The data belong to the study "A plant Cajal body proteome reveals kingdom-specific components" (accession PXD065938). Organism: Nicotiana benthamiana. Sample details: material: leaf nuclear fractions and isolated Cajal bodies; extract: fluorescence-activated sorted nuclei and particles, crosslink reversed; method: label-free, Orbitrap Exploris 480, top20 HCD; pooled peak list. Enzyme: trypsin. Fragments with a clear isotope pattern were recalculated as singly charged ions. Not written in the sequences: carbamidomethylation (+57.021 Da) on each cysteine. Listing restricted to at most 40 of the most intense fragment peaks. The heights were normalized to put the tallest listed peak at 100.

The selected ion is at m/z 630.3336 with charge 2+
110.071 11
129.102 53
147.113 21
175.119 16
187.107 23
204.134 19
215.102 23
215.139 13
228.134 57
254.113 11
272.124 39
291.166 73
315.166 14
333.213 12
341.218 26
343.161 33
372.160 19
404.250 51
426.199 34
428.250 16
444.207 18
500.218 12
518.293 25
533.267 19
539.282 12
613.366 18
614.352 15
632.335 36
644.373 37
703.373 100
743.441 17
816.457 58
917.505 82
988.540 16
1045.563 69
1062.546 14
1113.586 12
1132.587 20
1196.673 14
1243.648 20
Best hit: [Delta:H(2)C(2)]-TSGATIAVQETR - 0.80
Annotation: y1 at 175.12 | a2 at 187.11 | b2 at 215.10 | internal-TI at 215.14 | internal-VQ at 228.13 | b3-H2O at 254.11 | b3 at 272.12 | a4 at 315.17 | b4 at 343.16 | b5-H2O at 426.20 | b5 at 444.21 | y4 at 533.27 | b6-H2O at 539.28 | y5 at 632.34 | y6 at 703.37 | y7 at 816.46 | y8 at 917.51 | y9 at 988.54 | y10 at 1045.56 | y11 at 1132.59